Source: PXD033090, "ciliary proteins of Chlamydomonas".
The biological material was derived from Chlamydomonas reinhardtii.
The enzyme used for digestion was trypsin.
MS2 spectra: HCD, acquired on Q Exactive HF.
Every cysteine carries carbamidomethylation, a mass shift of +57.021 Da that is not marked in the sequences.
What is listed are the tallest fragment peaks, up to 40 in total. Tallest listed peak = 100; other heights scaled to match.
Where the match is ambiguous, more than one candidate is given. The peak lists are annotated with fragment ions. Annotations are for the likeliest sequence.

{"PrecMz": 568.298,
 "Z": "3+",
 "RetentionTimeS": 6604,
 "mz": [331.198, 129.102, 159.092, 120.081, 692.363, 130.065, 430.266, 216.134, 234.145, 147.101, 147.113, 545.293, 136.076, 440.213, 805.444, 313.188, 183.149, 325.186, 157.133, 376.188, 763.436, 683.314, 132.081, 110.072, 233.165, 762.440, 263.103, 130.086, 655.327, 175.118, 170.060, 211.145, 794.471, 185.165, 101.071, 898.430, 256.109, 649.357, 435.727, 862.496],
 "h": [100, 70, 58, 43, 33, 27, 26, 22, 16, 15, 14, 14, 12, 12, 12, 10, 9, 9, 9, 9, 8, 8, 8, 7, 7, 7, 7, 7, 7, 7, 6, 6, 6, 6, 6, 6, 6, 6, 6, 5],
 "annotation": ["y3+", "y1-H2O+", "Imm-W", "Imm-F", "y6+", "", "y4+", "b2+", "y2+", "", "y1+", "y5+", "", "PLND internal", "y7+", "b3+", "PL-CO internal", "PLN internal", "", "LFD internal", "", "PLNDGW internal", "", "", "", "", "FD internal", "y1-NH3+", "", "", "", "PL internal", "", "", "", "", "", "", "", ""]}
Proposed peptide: SKPLNDGWLFDVPSK
ID confidence: near certain, 99%
Mods: none
Theoretical neutral mass: 1701.8726 Da
Intensity explained: 74%
Bonds covered: 9 of 14
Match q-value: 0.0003
Neutral mass: 1701.872 Da
Specificity: one end was not made by the enzyme
Residues whose order the peaks leave open: S1-K2, L4-W8